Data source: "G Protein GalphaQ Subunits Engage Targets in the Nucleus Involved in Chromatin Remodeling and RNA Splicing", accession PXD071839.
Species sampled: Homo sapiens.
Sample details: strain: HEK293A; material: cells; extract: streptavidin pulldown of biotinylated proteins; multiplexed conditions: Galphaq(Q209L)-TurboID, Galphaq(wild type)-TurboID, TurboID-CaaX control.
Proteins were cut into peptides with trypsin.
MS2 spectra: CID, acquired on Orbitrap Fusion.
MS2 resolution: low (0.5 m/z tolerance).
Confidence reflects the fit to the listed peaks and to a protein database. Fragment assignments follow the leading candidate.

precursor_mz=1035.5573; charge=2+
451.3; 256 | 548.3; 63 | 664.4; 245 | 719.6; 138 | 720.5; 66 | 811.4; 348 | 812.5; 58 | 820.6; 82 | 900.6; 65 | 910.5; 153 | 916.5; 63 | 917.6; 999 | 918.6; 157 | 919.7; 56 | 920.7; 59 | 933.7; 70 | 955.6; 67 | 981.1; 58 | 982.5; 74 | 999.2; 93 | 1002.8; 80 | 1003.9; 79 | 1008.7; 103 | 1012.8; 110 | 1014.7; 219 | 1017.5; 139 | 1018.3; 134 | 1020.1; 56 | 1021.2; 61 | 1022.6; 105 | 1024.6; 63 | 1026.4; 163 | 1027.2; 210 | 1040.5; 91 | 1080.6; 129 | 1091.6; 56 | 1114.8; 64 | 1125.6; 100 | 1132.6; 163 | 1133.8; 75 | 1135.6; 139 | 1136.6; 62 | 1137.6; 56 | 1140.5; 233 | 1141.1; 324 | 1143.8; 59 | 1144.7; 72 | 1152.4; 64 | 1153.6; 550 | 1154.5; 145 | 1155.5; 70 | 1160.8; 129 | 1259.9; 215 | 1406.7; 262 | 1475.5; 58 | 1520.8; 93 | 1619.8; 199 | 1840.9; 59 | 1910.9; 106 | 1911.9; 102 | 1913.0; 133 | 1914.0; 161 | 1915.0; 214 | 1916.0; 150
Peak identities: nothing assigned
Assignment: none found
Observed mass: 2069.100 Da